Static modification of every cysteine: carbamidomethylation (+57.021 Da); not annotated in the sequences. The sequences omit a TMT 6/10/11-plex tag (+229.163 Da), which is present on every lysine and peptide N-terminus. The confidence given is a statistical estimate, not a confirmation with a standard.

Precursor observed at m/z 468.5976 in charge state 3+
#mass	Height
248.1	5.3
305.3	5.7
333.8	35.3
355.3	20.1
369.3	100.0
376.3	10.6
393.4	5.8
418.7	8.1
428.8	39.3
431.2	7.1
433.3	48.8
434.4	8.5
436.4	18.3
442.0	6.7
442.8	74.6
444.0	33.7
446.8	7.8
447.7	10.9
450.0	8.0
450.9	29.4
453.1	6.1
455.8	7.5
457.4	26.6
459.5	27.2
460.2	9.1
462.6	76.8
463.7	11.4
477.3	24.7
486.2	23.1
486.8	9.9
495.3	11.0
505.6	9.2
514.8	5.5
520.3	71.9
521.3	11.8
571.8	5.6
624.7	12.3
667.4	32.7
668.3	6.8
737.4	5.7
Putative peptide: GAHGGGAFSGK - 0.99
Molecular formula: C56[13C]8H100N16[15N]2O17; Calculated mass: 1402.7723 Da; Mass error: -0.9 ppm; Bonds covered: 7 of 10; Precursor neutral mass: 1402.771 Da; Order not fixed by the main ion series: G1-H3
Labelled peaks: b3++ 248.1, b5++ 305.3, b6++ 333.8, b7++ 369.3, y1 376.3, y2 433.3, y2 iso1 434.4, b8++ 442.8, p-H2O+++ 462.6, b9-H2O++ or b3-H2O 477.3, b9++ 486.2, b3 495.3, y3 520.3, y3 iso1 521.3, y4 667.4, y4 iso1 668.3, b7 737.4

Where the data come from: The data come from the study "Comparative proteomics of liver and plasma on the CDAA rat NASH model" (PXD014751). Biological source: Rattus norvegicus. Recorded for this sample: strain: Han Wistar (RjHan:WI); time: 12 weeks on diet; diet: CDAA and CSAA animals mixed in one TMT plex. The protease here was trypsin. Precursors were fragmented using CID; instrument: Orbitrap Fusion Lumos. Low-resolution MS/MS; allow 0.5 m/z on fragment masses.